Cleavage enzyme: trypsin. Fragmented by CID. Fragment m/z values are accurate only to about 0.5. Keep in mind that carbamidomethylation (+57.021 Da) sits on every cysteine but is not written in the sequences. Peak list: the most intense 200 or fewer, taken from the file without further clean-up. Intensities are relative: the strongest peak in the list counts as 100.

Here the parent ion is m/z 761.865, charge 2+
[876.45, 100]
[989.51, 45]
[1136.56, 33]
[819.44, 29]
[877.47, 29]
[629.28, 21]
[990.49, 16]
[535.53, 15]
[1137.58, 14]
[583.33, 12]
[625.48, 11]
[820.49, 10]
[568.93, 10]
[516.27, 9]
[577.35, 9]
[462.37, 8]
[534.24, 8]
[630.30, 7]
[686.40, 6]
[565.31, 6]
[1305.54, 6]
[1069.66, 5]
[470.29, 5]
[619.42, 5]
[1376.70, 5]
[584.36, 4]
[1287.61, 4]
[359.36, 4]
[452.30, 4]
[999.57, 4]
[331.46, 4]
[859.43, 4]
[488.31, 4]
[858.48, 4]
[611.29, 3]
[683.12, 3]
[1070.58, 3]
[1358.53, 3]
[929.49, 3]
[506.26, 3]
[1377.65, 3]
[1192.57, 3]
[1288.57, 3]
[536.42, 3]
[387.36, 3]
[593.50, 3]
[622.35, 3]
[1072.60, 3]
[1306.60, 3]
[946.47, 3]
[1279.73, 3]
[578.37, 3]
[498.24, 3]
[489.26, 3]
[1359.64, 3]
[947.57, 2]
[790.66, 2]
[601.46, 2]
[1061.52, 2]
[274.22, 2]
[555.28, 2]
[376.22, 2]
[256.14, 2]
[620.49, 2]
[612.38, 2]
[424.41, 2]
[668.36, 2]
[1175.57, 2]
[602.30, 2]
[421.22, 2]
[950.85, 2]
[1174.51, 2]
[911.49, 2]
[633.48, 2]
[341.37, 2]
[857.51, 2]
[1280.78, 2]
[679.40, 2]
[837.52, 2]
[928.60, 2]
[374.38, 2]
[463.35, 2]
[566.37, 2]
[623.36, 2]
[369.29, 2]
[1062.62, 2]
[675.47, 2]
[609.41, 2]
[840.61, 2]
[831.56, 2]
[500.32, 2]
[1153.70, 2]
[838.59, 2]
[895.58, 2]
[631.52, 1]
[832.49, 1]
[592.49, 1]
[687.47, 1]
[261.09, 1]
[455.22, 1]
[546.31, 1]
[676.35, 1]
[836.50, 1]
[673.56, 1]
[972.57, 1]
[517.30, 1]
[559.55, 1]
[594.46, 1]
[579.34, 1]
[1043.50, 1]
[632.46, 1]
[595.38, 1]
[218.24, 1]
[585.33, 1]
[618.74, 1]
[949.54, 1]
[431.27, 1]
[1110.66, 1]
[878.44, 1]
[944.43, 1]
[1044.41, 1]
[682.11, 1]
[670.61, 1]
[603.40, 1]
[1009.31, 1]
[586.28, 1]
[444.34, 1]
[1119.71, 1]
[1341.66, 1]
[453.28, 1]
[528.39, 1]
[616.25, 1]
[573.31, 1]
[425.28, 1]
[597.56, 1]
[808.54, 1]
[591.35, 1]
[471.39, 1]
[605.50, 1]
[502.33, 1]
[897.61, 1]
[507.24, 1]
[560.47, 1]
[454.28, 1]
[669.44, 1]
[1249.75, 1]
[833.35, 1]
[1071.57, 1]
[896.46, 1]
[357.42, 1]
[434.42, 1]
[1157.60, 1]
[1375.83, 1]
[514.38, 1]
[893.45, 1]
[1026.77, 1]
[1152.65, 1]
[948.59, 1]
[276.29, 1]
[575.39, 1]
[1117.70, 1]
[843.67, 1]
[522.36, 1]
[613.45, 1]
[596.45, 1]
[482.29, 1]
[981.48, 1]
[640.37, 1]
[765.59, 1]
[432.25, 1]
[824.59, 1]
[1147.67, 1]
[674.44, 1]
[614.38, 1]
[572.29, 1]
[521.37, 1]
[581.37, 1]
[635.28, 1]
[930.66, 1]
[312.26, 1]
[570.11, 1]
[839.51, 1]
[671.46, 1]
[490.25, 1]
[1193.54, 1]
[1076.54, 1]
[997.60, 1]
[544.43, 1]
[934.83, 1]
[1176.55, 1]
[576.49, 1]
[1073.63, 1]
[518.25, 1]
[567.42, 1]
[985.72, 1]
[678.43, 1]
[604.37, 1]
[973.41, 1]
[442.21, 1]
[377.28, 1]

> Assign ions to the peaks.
[(462.37, "y4"), (577.35, "y5"), (819.44, "y8"), (876.45, "y9"), (989.51, "y10"), (1136.56, "y11"), (568.93, "y11²⁺"), (625.48, "y12²⁺"), (274.22, "b3"), (387.36, "b4"), (534.24, "b5"), (946.47, "b10"), (1061.52, "b11"), (1192.57, "b12"), (1305.54, "b13"), (1376.70, "b14"), (859.43, "y9-NH3"), (256.14, "b3-H2O"), (516.27, "b5-H2O"), (629.28, "b6-H2O"), (686.40, "b7-H2O"), (929.49, "b10-NH3"), (1287.61, "b13-H2O"), (506.26, "a5"), (619.42, "a6"), (463.35, "y4 isotope"), (517.30, "b5-H2O isotope"), (578.37, "y5 isotope"), (687.47, "b7-H2O isotope"), (820.49, "y8 isotope"), (877.47, "y9 isotope"), (930.66, "b10-NH3 isotope"), (990.49, "y10 isotope"), (1062.62, "b11 isotope"), (1137.58, "y11 isotope"), (1193.54, "b12 isotope"), (1306.60, "b13 isotope"), (1377.65, "b14 isotope")]

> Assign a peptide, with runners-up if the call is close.
GTDIM[Oxidation]LGGNADMLAK, 99%

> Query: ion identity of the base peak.
The signal at m/z 876.45 corresponds to y9, namely the last 9 residues (GGNADMLAK), charge 1+.

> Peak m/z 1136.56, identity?
m/z 1136.56 = y11; the last 11 residues (MLGGNADMLAK), charge 1+.